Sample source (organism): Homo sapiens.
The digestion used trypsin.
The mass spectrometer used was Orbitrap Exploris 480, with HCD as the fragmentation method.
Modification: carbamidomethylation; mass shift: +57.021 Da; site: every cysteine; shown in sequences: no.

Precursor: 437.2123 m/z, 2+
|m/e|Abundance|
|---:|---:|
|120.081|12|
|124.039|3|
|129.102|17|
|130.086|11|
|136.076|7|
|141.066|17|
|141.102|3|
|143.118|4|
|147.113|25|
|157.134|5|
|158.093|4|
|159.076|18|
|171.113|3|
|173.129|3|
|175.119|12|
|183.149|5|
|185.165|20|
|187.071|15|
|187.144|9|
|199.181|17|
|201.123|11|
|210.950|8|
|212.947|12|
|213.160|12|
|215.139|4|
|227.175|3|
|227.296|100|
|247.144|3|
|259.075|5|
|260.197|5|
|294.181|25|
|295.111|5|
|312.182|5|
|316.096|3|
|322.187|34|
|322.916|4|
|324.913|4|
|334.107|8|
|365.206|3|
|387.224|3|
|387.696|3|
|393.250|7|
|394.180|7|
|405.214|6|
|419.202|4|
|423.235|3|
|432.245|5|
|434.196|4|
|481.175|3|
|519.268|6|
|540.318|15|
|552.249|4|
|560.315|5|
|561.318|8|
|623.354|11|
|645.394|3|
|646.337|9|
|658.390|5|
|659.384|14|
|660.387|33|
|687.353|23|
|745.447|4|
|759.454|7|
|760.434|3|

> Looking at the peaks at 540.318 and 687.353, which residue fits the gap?
The separation is 147.035, consistent with methionine (M) with oxidation at residue mass 147.035.

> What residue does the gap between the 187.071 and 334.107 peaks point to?
Taking the difference yields 147.036, in agreement with methionine (M) with oxidation, residue mass 147.035.

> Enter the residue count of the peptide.
Number of residues: 7.

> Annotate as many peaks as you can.
imm. F: 120.081
y1-H2O: 129.102
y1-NH3: 130.086
y1: 147.113
a2: 159.076
b2: 187.071
y2: 294.181
b3-H2O: 316.096
b3: 334.107
y3: 393.250
int. M[+15.9949]FV: 394.180
p-CH4SO 2+: 405.214
b4: 481.175
y4: 540.318
y5-CH4SO: 623.354
y5: 687.353

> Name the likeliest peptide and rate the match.
GEM[+15.9949]FVFK
P(correct): 0.99

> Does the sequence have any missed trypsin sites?
No missed cleavages.

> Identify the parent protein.
Matrix metalloproteinase-14 (MMP14, P50281), residues 331 to 337 (not unique: other genes encoding it, 2).

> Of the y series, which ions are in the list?
y1, y2, y3, y4 and y5.